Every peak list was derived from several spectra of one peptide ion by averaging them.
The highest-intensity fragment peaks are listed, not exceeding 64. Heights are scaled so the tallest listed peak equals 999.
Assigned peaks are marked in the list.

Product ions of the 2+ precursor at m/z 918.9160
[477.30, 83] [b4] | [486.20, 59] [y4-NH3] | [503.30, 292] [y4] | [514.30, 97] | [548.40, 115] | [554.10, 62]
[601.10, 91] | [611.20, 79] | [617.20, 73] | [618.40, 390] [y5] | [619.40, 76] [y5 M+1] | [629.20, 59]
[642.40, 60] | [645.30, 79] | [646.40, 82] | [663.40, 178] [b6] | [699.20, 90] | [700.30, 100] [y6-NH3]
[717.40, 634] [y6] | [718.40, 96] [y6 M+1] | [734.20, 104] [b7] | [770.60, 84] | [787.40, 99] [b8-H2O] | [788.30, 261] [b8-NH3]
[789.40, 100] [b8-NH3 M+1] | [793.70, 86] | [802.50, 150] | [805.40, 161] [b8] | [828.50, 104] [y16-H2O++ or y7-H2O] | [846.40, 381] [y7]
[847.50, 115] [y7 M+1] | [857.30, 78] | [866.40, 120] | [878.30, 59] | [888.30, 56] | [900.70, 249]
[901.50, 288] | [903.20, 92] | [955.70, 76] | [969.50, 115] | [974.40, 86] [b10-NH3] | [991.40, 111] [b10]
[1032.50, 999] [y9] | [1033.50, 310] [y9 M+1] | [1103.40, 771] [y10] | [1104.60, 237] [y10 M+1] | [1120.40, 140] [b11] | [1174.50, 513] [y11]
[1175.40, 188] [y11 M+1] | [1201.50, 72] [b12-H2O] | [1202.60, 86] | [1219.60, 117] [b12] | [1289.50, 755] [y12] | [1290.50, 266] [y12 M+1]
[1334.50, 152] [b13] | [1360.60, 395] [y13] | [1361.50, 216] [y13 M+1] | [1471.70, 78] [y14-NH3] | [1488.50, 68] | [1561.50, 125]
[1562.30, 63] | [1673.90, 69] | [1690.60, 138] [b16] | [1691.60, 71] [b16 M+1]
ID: YANQADAADAEVDNIEK
Confidence: 99%
PTMs: none; Bond coverage: 10 of 16; Organism: Schizosaccharomyces pombe

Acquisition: Sample source (organism): Schizosaccharomyces pombe. Fragmentation type: CID. Fragment tolerance: 0.5 m/z.